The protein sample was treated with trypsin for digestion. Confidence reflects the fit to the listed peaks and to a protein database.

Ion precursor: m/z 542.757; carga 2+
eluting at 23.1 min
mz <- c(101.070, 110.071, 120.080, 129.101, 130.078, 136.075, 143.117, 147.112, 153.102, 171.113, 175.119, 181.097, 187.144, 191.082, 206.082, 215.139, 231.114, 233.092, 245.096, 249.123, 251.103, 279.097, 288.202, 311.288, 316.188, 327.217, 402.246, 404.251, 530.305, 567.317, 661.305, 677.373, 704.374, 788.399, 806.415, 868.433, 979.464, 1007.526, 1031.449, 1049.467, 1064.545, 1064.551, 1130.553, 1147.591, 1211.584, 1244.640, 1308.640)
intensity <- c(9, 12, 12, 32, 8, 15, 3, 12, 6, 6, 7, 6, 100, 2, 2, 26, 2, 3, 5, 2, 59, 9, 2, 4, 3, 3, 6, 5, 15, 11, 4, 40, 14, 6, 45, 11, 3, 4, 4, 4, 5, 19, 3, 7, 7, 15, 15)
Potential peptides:
1. DYEFQNIR, 80%
2. DYEFQNLR, 20%
Mass alone cannot separate the I and L versions.
Neutral mass: 1083.499 Da
Peak identities, assuming the first:
- imm. Q, 101.07
- imm. F, 120.08
- imm. Y, 136.08
- y1, 175.12
- a2, 251.10
- b2, 279.10
- y2, 288.20
- y3, 402.25
- y4, 530.31
- y5, 677.37
- y6-H2O, 788.40
- y6, 806.42
Looks chimeric with: TITPM[Oxidation]GGFVHYGSIK/3 at m/z 541.94, with y1 147.11, b2 215.14, b3 316.19, y4 404.25, y5 567.32, y6 704.37, y9 1007.53, y10 1064.55, y11 1211.58, y12 1308.64